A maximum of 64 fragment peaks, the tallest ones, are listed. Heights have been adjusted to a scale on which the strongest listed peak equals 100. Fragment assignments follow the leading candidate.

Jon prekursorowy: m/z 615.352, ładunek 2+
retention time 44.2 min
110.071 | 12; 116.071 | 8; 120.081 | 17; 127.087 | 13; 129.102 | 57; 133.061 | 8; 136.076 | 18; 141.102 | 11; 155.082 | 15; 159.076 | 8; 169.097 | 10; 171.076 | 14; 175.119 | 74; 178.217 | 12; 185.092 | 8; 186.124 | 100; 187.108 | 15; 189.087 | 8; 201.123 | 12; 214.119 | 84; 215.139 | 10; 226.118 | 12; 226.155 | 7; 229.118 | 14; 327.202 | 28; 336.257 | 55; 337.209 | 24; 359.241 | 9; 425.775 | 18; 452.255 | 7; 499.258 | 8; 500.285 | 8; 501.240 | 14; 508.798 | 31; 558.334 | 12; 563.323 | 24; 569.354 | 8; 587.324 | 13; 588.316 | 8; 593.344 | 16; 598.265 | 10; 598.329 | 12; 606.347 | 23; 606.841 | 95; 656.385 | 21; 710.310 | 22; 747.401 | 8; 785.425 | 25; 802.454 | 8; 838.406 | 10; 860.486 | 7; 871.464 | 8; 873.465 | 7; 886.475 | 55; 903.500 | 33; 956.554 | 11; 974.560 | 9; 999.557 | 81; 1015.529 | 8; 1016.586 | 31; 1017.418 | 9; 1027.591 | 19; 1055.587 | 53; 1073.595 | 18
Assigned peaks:
  175.119 y1
  359.241 y3
  337.209 y6 2+
  802.454 y7
  903.500 y8
  452.255 y8 2+
  1016.586 y9
  508.798 y9 2+
  558.334 y10 2+
  214.119 b2
  327.202 b3
  871.464 b8
  1055.587 b10
  569.354 y5-NH3
  656.385 y6-NH3
  785.425 y7-NH3
  886.475 y8-NH3
  999.557 y9-NH3
  500.285 y9-NH3 2+
  186.124 a2
  1027.591 a10
  606.347 p-H2O 2+
  606.841 p-NH3 2+
  159.076 internal SA
  215.139 internal LT
Best match: NVLTESARIAR (prob. 99%)
Monoisotopic mass: 1228.6888 Da | Matched intensity: 61% | Protein's organism: Homo sapiens | Residues the ladder does not order: S6-R8, I9-A10

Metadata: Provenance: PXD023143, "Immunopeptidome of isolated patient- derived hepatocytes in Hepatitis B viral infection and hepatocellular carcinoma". The biological material was derived from Homo sapiens. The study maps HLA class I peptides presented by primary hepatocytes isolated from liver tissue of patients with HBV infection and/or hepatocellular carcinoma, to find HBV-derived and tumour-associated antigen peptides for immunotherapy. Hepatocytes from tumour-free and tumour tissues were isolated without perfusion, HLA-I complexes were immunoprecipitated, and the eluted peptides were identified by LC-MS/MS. Experimental condition: extract: HLA-I bound peptides (immunoprecipitation). Undigested sample; no protease applied. These are HCD spectra acquired on Orbitrap Fusion Lumos.